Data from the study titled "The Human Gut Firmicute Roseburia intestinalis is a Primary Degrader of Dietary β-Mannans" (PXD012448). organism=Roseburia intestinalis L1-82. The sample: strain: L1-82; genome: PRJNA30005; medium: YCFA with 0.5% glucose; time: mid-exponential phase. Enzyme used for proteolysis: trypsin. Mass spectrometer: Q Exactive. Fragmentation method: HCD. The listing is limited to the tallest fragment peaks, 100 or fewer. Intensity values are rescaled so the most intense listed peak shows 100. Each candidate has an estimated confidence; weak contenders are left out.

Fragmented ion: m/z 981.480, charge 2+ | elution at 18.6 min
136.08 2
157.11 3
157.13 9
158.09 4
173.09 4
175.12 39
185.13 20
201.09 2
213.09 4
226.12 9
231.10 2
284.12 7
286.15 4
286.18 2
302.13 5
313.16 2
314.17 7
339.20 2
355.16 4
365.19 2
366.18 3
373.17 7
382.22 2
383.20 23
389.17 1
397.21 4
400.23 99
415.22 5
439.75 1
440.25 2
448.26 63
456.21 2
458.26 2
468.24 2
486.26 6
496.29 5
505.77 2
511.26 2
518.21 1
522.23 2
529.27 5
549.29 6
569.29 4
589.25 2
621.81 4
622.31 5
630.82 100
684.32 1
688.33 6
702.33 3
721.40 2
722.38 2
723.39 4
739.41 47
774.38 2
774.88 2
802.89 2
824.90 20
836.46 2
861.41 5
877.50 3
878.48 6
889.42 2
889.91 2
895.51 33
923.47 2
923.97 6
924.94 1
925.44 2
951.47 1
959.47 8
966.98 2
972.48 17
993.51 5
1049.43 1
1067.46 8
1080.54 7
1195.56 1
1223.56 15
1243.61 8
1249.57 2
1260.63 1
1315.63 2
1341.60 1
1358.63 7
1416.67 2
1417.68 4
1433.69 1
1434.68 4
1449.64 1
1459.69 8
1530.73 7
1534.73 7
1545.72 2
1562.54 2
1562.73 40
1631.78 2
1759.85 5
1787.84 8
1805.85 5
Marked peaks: y1 +R at 175.12, y3 +PQ at 400.23, y4 +E at 529.27, y6 +PL at 739.41, y7 +R at 895.51, y8 2+ +D at 505.77, y9 2+ +S at 549.29, y10 +Y at 1260.63, y10 2+ at 630.82, y11 2+ +D at 688.33, y13 2+ +AT at 774.38, y14 2+ +T at 824.90, y15 2+ +E at 889.42, y16 2+ +A at 924.94, b2 +IA at 185.13, b3 +E at 314.17, b4 +T at 415.22, b5 +A at 486.26, b7 +TD at 702.33, b10 +YSD at 1067.46, b11 +R at 1223.56, b13 +PL at 1433.69, b14 +E at 1562.73, b16 +PQ at 1787.84, y1-H2O at 157.11, y1-NH3 at 158.09, y2-NH3 at 286.15, y3-H2O at 382.22, y3-NH3 at 383.20, y4-H2O at 511.26, y6-H2O at 721.40, y6-NH3 at 722.38, y7-H2O at 877.50, y7-NH3 at 878.48, y8-NH3 at 993.51, y9-NH3 at 1080.54, y10-NH3 at 1243.61, y10-H2O 2+ at 621.81, y10-NH3 2+ at 622.31, y11-NH3 at 1358.63, y12-NH3 at 1459.69, y13-NH3 at 1530.73, y14-NH3 at 1631.78, b4-H2O at 397.21, b5-H2O at 468.24, b6-H2O at 569.29, b7-H2O at 684.32, b10-H2O at 1049.43, b13-NH3 at 1416.67, a2 at 157.13, a3 at 286.18, a5 at 458.26, a11 at 1195.56, a14 at 1534.73, a16 at 1759.85, precursor-H2O 2+ at 972.48, int TA at 173.09, int AE at 201.09, int ET-H2O at 213.09, int PQ at 226.12, int ET at 231.10, int AET-H2O at 284.12, int AET at 302.13, int EPQ at 355.16, int AETA at 373.17, int TATD at 389.17, int RPLE at 496.29, int YSDR at 522.23, immonium Y at 136.08, y13 2+ 13C at 774.88, y16 2+ 13C at 925.44
Interpretation: IAETATDYSDRPLEPQR
Probability: 0.99
Close rivals: none in contention
Modified residues: none
Formula: C83H132N24O31
Intensity explained: 83%
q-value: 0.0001
Precursor neutral mass: 1960.945 Da
Order not shown by the fragments: P12-L13, P15-Q16